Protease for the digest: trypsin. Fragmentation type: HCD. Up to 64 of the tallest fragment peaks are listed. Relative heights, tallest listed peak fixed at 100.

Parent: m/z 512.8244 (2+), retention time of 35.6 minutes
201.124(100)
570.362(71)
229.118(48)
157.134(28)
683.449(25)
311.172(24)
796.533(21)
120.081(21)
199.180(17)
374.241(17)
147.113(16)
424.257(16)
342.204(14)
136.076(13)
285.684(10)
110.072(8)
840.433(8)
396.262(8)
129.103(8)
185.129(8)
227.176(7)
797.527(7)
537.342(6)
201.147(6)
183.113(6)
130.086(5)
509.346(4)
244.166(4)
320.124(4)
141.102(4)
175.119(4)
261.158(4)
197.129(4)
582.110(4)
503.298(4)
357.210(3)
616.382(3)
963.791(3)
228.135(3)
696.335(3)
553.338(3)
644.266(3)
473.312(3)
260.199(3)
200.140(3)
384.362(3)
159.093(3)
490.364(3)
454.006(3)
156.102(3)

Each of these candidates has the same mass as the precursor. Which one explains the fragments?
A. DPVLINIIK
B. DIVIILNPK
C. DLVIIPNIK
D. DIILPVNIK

D, namely DIILPVNIK.

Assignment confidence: 0.99
Peak labels:
129.10  y1-H2O
130.09  y1-NH3
147.11  y1
197.13  int(PV)
199.18  int(II-CO)
200.14  int(NI-CO)
201.12  a2
227.18  int(II)
228.14  int(NI)
229.12  b2
260.20  y2
285.68  y5++
311.17  int(PVN)
342.20  b3
357.21  y3-NH3
374.24  y3
424.26  int(LPVN)
473.31  y4
553.34  y5-NH3
570.36  y5
683.45  y6
796.53  y7